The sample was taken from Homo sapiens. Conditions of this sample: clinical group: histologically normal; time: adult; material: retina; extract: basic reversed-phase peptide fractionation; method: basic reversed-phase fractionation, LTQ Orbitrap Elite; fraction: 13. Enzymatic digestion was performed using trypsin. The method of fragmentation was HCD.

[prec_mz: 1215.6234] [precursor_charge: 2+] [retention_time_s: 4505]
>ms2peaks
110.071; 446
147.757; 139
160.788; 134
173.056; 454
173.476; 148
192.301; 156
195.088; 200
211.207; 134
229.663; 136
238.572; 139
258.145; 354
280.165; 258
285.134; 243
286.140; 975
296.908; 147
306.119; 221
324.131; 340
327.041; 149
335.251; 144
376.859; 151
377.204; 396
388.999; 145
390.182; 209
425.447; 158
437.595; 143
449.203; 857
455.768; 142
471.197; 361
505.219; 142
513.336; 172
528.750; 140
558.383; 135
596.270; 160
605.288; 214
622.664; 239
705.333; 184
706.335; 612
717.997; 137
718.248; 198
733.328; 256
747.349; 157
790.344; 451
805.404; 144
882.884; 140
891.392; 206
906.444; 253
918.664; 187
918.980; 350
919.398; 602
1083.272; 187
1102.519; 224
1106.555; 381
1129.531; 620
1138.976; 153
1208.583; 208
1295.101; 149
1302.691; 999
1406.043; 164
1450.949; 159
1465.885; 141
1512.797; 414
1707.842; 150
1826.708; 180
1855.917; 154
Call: [+42.0106]-EIYFHGEPIPVTVTVTNNTEK
Assignment confidence: fairly confident, 90%
Mods: acetylation on the N-terminus; Molecular formula: C110H168N26O36; Mass error: +8.6 ppm; Matched intensity: 31%; Protein: S-arrestin (SAG, P10523); Observed mass: 2429.232 Da; Order not fixed by the main ion series: E1-E7, P8-I9, P10-V11, T12-V13, T19-K21
Peaks accounted for:
mz,ion
377.204,y3 +TEK
605.288,y5 +NN
706.335,y6 +T
805.404,y7 +V
906.444,y8 +T
1106.555,y10 +TV
1302.691,y12 +PV
1512.797,y14 +PI
258.145,y2-H2O
306.119,internal-HGE-H2O
324.131,internal-HGE
471.197,internal-FHGE
505.219,internal-YFHG
110.071,Imm-H